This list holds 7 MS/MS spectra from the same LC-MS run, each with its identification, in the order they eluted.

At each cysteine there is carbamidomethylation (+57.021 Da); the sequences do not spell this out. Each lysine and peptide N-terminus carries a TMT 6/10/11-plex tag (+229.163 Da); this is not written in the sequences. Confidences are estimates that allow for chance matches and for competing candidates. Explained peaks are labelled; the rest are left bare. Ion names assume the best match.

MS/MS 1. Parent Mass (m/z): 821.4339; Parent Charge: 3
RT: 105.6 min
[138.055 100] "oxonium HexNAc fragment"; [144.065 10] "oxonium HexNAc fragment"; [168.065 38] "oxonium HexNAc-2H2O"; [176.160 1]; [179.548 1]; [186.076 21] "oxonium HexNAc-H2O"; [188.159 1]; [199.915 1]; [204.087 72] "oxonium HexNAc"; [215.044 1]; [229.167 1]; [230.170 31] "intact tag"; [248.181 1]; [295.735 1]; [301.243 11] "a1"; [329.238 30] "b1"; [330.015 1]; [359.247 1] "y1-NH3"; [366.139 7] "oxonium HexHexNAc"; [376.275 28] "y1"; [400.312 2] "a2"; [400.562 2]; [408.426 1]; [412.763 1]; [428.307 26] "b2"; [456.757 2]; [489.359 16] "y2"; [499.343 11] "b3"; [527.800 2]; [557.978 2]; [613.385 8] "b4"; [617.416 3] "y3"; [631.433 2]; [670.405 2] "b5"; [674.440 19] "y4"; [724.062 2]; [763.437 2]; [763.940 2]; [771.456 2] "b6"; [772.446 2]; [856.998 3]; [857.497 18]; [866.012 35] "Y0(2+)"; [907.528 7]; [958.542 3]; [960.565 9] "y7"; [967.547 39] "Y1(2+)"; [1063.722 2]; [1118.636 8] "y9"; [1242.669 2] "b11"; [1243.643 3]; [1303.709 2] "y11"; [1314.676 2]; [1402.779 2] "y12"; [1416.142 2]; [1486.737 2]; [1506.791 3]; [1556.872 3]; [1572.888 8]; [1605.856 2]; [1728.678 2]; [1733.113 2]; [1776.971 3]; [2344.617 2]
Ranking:
- VVAN[+730.2644]GTGTQGQLK isolated at M+1 [strong, 90%]
Calculated monoisotopic mass: 2460.2736 Da
Intensity explained: 85%
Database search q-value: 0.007
Protein match: Beta-glucuronidase (GUSB, P08236)
Residues: 269-281
Taxon: Homo sapiens

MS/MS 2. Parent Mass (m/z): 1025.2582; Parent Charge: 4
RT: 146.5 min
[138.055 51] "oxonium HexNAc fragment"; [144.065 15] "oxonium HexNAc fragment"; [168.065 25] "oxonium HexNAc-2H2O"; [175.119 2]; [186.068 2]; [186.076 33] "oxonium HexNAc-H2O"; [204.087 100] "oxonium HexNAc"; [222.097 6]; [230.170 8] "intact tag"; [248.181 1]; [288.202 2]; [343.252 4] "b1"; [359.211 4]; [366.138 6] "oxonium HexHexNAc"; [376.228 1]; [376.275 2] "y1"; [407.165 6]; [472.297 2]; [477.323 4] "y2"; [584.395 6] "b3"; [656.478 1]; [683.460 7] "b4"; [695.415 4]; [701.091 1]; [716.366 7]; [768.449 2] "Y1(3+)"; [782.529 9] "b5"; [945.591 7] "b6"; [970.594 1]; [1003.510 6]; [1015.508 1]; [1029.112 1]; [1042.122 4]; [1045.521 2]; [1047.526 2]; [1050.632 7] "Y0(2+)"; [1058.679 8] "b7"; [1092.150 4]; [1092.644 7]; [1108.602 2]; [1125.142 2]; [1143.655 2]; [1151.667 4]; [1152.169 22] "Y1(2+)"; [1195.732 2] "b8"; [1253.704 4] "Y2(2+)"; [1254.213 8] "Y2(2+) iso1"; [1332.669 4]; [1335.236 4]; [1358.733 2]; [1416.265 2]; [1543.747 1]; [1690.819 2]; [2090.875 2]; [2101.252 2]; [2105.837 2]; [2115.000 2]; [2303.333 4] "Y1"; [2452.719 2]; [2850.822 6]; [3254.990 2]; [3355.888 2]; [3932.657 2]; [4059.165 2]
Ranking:
- LLQVVYLHSNNITK carrying about 1997 Da of N-glycan of unsettled composition, taking the precursor as the M+1 isotope peak [strong, 90%]

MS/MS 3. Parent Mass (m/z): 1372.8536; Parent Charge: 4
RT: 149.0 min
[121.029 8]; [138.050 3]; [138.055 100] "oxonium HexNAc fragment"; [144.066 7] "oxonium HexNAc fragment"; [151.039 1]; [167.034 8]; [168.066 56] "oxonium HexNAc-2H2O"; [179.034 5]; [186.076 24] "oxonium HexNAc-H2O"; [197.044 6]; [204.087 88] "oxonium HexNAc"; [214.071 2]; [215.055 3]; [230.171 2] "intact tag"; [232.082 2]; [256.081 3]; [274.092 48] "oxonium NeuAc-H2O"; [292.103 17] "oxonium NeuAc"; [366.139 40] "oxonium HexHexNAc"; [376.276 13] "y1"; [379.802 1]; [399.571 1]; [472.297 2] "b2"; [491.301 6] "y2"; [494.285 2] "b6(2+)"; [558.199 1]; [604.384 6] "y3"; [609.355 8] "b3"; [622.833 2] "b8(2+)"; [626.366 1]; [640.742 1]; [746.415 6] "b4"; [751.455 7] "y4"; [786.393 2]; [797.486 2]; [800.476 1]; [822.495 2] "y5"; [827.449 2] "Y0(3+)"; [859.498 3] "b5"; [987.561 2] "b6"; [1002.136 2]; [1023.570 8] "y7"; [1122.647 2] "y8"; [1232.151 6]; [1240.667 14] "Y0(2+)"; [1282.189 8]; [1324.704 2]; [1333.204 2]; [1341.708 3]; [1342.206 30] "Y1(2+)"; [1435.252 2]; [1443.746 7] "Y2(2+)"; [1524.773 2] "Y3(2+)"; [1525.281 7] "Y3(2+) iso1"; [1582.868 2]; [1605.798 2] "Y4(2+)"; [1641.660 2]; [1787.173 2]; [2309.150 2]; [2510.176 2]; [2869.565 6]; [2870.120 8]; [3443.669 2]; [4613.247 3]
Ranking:
- ELHHLQEQNVSNAFLDK, glycosylated (about 3008 Da of glycan, composition uncertain) [strong, 90%]

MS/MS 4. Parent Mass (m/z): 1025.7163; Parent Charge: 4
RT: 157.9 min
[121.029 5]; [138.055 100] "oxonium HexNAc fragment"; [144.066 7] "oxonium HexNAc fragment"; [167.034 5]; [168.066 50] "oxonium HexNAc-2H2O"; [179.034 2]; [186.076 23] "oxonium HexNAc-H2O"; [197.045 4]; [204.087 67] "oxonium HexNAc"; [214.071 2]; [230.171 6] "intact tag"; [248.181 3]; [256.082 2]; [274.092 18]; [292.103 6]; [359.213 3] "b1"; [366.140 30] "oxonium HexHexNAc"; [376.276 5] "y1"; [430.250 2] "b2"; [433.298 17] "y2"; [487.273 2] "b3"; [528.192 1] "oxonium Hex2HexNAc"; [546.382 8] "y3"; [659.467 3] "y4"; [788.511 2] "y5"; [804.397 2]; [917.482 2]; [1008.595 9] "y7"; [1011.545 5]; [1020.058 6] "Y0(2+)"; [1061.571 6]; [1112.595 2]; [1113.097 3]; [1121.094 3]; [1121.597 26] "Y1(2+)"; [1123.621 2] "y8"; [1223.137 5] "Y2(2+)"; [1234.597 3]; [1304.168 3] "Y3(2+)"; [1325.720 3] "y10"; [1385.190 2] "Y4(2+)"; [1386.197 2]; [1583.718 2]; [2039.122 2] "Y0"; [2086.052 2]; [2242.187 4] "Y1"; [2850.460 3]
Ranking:
- EAGNITTDGYEILGK, glycosylated (about 2061 Da of glycan, composition uncertain) [strong, 90%]

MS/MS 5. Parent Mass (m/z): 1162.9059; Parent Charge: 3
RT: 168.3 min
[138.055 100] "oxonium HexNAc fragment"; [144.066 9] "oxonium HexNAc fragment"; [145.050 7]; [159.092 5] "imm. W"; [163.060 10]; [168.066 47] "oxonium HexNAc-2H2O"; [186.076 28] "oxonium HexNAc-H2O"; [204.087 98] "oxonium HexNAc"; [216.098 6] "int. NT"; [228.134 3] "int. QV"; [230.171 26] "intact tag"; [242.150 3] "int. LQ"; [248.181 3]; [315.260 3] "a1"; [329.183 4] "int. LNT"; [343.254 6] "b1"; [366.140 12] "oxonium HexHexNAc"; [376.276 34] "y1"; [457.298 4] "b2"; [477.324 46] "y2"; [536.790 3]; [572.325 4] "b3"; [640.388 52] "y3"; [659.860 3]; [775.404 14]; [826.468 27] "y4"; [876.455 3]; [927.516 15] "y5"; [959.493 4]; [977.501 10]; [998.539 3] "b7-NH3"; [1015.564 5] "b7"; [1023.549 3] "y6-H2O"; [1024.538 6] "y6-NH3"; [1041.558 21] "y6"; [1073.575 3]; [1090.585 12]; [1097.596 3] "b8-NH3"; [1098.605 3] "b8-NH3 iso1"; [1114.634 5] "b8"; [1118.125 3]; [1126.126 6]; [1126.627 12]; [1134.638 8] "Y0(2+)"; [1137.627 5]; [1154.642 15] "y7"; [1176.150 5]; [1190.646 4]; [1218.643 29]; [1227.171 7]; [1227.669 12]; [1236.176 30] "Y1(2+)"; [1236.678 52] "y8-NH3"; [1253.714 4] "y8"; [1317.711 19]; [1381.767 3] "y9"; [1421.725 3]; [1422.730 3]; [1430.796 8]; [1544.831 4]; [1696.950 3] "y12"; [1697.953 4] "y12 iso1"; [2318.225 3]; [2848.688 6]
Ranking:
- LN[+1216.4229]DTTLQVLNTWYTK isolated at M+2 [strong, 90%]
Calculated monoisotopic mass: 3483.6796 Da
Intensity explained: 78%
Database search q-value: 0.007
Protein match: Olfactomedin-4 (OLFM4, Q6UX06)
Residues: 410-424
Taxon: Homo sapiens

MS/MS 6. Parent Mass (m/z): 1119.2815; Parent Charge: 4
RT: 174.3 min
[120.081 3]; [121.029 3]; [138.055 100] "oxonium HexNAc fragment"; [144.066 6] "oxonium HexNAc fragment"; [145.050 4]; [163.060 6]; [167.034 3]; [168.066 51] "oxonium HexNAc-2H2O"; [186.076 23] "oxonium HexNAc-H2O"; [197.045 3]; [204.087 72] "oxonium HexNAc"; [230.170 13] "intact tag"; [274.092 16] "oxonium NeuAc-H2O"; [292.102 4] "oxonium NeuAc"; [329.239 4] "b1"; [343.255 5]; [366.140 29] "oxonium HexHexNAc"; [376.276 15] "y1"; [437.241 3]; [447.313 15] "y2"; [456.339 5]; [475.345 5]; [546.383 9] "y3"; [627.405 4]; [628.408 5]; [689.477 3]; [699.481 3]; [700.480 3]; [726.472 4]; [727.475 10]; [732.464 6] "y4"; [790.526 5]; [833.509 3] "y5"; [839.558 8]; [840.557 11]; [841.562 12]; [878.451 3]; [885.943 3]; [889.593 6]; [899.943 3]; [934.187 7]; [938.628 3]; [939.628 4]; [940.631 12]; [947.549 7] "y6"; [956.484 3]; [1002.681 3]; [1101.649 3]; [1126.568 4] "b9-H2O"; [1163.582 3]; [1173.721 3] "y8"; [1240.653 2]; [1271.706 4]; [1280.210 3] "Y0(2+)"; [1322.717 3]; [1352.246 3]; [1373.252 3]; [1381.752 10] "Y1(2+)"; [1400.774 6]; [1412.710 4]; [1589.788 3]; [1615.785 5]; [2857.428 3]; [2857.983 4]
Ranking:
- VLSN[+1913.6770]NSDANLELINTWVAK isolated at M+1 [strong, 90%]
Calculated monoisotopic mass: 4472.0880 Da
Intensity explained: 66%
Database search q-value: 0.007
Protein match: Plasma protease C1 inhibitor (SERPING1, P05155)
Residues: 250-268
Taxon: Homo sapiens

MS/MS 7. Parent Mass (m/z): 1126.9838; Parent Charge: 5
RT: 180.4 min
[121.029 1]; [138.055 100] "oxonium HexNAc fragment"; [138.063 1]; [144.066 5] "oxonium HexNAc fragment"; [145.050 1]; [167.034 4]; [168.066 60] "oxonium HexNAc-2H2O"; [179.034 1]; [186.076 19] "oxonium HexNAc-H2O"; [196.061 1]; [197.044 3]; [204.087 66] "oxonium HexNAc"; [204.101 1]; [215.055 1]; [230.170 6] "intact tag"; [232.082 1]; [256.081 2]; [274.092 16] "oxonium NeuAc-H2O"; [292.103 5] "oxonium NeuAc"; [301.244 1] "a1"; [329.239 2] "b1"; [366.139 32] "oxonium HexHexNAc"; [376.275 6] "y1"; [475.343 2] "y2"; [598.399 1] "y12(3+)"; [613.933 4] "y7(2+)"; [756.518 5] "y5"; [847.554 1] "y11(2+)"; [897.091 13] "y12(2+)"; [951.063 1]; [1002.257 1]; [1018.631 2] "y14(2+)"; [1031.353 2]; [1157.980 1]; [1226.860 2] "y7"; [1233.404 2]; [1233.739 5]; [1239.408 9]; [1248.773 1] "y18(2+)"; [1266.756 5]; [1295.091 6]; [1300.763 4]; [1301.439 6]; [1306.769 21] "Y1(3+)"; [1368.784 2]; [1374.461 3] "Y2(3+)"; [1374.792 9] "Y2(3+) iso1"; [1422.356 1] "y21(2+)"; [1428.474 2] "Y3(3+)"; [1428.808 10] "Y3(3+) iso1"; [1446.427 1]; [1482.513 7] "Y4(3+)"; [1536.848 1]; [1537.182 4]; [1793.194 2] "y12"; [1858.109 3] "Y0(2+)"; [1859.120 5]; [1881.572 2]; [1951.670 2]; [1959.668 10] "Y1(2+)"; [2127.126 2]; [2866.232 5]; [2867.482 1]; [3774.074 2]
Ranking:
- VSN[+1913.6770]QTLSLFFTVLQDVPVRDLKPAIVK isolated at M+2 [strong, 90%]
Calculated monoisotopic mass: 5627.8827 Da
Intensity explained: 83%
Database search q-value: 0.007
Protein match: Alpha-2-macroglobulin (A2M, P01023)
Residues: 1422-1448
Taxon: Homo sapiens

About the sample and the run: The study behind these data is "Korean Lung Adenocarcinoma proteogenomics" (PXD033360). Source organism: Homo sapiens. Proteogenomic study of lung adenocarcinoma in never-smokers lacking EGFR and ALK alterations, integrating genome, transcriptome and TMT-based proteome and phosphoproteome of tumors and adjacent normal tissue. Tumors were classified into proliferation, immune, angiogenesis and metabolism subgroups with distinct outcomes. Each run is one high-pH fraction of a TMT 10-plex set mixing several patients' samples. Sample conditions: material: lung tissue; clinical group: never-smoker lung adenocarcinoma without EGFR or ALK alteration; extract: tryptic peptides, high-pH reversed-phase fraction, global proteome; fraction: 24. The digestion used trypsin. Acquired on Q Exactive with HCD.